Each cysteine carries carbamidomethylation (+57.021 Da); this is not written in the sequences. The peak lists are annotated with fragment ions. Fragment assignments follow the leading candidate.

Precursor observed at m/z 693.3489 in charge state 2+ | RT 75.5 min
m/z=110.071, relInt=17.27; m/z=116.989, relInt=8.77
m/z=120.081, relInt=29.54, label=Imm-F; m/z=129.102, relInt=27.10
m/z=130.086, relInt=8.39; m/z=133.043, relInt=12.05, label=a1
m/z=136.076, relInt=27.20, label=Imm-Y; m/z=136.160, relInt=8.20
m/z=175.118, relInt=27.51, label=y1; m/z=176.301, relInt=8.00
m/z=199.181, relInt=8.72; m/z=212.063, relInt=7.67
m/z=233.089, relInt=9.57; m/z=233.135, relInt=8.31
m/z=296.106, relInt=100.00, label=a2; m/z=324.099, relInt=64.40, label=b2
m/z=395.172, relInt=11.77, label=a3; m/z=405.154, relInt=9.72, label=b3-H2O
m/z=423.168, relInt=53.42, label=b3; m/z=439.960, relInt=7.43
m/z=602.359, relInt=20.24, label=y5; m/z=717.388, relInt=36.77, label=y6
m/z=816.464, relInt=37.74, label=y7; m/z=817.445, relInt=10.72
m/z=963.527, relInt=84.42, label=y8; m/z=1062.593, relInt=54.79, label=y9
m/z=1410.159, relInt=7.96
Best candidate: CYVFVDELGKR
Certainty: almost certain, 99%
Alternatives: none found
PTMs: only the fixed ones; Formula: C62H96N16O18S; Theoretical neutral mass: 1384.6809 Da; Mass error: +1.7 ppm; Matched intensity: 80%; Backbone bonds with an ion: 6 of 10; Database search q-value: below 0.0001; Source protein: Integral inner membrane protein (BATR1942_04420, A0ABN3ZAM6); Position in protein: 490-500; Protein's organism: Bacillus atrophaeus; Precursor neutral mass: 1384.683 Da; Residues whose order the peaks leave open: C1-Y2, E7-K10

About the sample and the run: Material from Bacillus atrophaeus ATCC 9372 was analysed. Sample conditions: strain: ATCC 9372; material: spores; extract: SDS-PAGE single band, trypsin digest. Protease: trypsin. MS used: Q Exactive HF.